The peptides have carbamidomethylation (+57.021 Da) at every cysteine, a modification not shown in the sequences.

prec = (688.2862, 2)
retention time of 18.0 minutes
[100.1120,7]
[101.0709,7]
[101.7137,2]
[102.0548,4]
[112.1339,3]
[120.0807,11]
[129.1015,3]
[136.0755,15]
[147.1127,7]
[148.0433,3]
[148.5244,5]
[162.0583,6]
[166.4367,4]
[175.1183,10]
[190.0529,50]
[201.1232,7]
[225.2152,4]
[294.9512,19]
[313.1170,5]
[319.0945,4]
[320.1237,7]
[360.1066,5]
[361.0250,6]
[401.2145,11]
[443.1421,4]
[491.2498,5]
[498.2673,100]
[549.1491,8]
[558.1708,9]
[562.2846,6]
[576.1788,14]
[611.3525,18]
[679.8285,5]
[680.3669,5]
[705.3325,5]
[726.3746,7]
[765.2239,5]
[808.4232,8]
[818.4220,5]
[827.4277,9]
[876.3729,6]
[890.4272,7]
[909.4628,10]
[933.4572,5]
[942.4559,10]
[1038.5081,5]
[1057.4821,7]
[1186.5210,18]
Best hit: [Acetyl]-M[Oxidation]EDDTDLPPER
Confidence: firm, 99%
Precursor mass error: -2.2 ppm | Bond coverage: 9 of 10 | Measured neutral mass: 1374.558 Da | Residues whose order the peaks leave open: P9-E10
Marked peaks:
102.0548 imm(E)
162.0583 a1
175.1183 y1
190.0529 b1
319.0945 b2
360.1066 EDD internal
401.2145 y3
498.2673 y4
549.1491 b4
611.3525 y5
726.3746 y6
765.2239 b6
827.4277 y7
942.4559 y8
1057.4821 y9
1186.5210 y10

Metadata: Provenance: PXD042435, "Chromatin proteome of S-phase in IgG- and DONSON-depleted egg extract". organism=Xenopus laevis. Experimental condition: material: egg extract replicating chromatin; fraction: band 03. The protease used was trypsin. MS instrument: Orbitrap Fusion Lumos.